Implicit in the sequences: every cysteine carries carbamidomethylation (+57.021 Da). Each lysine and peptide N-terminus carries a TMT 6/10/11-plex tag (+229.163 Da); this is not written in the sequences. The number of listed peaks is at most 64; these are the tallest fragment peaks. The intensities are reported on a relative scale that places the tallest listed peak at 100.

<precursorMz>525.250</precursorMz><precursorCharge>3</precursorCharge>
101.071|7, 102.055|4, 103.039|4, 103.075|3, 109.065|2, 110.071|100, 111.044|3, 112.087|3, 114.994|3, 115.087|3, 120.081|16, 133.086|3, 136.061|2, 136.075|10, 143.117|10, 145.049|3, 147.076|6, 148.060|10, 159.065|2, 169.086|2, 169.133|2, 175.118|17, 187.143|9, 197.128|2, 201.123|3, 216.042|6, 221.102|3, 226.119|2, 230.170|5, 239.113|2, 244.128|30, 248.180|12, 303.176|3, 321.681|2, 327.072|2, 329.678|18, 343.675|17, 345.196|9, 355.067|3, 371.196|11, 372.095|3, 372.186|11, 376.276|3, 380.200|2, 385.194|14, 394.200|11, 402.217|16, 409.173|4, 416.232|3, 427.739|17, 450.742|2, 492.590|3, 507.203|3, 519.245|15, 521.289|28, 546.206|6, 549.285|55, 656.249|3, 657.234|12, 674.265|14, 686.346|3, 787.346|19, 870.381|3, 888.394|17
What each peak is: y1 at 175.118, y2 at 303.176, y3 at 546.206, y4 at 674.265, y5 at 787.346, y6 at 888.394, b1 at 345.196, b2 at 402.217, b3 at 549.285, b4 at 686.346, b4++ at 343.675, b5++ at 394.200, b6++ at 450.742, y4-H2O at 656.249, y4-NH3 at 657.234, y6-H2O at 870.381, b5-H2O++ at 385.194, a3 at 521.289, precursor-H3PO4+++ at 492.590, precursor-H2O+++ at 519.245, internal-HT-H2O at 221.102, internal-HT at 239.113, internal-QY[+79.9663] at 372.095, immonium Q at 101.071, immonium H at 110.071, immonium R-NH3 at 112.087, immonium F at 120.081, immonium Y at 136.075, immonium Y(ph) at 216.042, whole tag at 230.170
Sequence: DGFHTLQY[+79.9663]QR - 99%
Modified residues: phosphorylation on Y8; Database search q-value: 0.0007; Protein's organism: Mus musculus

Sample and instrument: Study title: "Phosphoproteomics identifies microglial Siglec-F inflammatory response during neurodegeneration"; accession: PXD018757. This one is from Mus musculus. The sample: method: TMT labelled, phosphopeptide enrichment, LC-MS/MS; extract: phosphotyrosine enrichment. The proteins had been digested by trypsin. These are HCD spectra.